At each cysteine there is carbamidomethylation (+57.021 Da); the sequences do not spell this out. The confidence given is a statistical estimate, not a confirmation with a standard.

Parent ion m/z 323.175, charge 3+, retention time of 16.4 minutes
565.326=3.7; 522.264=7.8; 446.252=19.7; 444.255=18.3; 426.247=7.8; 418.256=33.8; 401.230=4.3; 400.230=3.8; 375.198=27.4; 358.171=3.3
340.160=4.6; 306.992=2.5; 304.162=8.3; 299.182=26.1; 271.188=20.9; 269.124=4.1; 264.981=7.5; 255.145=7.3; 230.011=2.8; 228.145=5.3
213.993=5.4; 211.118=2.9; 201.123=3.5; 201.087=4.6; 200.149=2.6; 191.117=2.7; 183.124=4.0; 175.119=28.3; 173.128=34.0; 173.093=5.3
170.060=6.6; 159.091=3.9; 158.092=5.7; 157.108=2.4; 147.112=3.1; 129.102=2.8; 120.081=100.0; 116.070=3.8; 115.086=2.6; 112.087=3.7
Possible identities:
* RAAFFAER | 99%
PTMs: none
Chemical formula: C44H66N14O11
Calculated mass: 966.5035 Da
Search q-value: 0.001
Species: Mus musculus
Neutral mass: 966.503 Da
Labelled peaks: 120.081: imm(F) | 418.256: a(4) | 175.119: y(1) | 375.198: y(3) | 299.182: b(3) | 271.188: a(3) | 446.252: b(4) | 304.162: y(2) | 522.264: y(4) | 158.092: y(1)-17 | 173.093: int. AE-28 | 228.145: b(2) | 201.087: int. AE | 112.087: imm(R-17) | 358.171: y(3)-17 | 211.118: b(2)-17 | 200.149: a(2) | 157.108: y(1)-18

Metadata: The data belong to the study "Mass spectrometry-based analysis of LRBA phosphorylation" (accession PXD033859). Source species: Mus musculus. Conditions of this sample: strain: HEK293T; extract: trypsin digest. The sample was digested using trypsin. Spectrometer: Orbitrap Fusion Lumos.